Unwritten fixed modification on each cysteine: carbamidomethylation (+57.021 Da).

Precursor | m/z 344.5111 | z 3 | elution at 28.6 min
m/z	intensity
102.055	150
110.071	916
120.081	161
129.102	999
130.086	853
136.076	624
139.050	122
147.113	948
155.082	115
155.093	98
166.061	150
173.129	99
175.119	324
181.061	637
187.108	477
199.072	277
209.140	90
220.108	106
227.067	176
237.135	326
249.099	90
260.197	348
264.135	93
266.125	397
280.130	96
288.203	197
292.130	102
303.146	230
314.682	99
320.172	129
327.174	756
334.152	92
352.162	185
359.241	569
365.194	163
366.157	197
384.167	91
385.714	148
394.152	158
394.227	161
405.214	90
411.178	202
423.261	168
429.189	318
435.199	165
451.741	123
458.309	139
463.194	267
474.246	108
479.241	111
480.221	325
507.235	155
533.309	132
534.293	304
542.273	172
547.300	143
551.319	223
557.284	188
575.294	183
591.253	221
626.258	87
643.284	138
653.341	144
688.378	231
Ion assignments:
- y1 +K, 147.113
- y2 +L, 260.197
- y3 +Y, 423.261
- y4 +Q, 551.319
- y5 +H, 688.378
- y6^2 +V, 394.227
- y7^2 +D, 451.741
- y1-H2O, 129.102
- y1-NH3, 130.086
- y4-H2O, 533.309
- y4-NH3, 534.293
- y6-NH3^2, 385.714
- b2-H2O, 227.067
- b4-H2O, 463.194
- b5-H2O, 591.253
- a1, 102.055
- int(DVH), 352.162
- int(VHQ), 365.194
- int(QYL), 405.214
- int(HQY), 429.189
- int(DVHQ), 480.221
- int(HQYL), 542.273
- imm H, 110.071
- imm Y, 136.076
Top candidate: EDVHQYLK
Probability: 99%
Chemical formula: C46H70N12O15 | Precursor error: +3.0 ppm | Backbone bonds with an ion: 7 of 7 | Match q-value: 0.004 | Precursor neutral mass: 1030.511 Da
Further peaks fit a co-eluting peptide: YRPGTVALR (3+, m/z 344.87): y1 175.119, y2 288.203, b2 320.172, y3 359.241, y4 458.309, b4 474.246, b5 575.294

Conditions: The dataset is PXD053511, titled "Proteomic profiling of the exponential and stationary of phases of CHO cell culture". The sample is from Cricetulus griseus. The sample: strain: CHO-K1GS (non-antibody producing); material: cell pellet; medium: CD FortiCHO with 4 mM L-glutamine; treatment: cycloheximide before harvest; dose: 100 µg/ml for 5 min; time: 96 h (exponential phase). Digestion was done with trypsin. Fragmentation was carried out by HCD, with Orbitrap Eclipse as the instrument.